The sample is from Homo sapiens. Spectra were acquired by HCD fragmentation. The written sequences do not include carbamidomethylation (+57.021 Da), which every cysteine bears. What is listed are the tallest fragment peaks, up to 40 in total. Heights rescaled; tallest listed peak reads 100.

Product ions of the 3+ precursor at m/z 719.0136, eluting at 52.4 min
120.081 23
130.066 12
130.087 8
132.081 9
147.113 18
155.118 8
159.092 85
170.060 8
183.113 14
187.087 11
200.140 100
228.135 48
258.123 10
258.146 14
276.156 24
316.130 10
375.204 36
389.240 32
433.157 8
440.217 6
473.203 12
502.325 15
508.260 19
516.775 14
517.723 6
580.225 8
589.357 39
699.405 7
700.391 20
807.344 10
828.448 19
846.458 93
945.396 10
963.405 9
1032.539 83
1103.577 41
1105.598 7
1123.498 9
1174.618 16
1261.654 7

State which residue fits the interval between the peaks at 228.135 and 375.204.
A gap of 147.069 fits phenylalanine (F), residue mass 147.068.

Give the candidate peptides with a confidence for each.
NLFSTEDSSAAWEQSLLEK
Probability: 99%

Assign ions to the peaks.
147.113: y1, 276.156: y2, 389.240: y3, 502.325: y4, 589.357: y5, 846.458: y7, 1032.539: y8, 516.775: y8^2, 1103.577: y9, 1174.618: y10, 1261.654: y11, 228.135: b2, 375.204: b3, 1123.498: b11, 130.087: y1-17, 258.146: y2-18, 699.405: y6-18, 700.391: y6-17, 828.448: y7-18, 508.260: y8-17^2, 963.405: b9-18, 200.140: a2, 258.123: AW internal, 316.130: WE internal, 433.157: STED internal, 120.081: imm(F), 159.092: imm(W)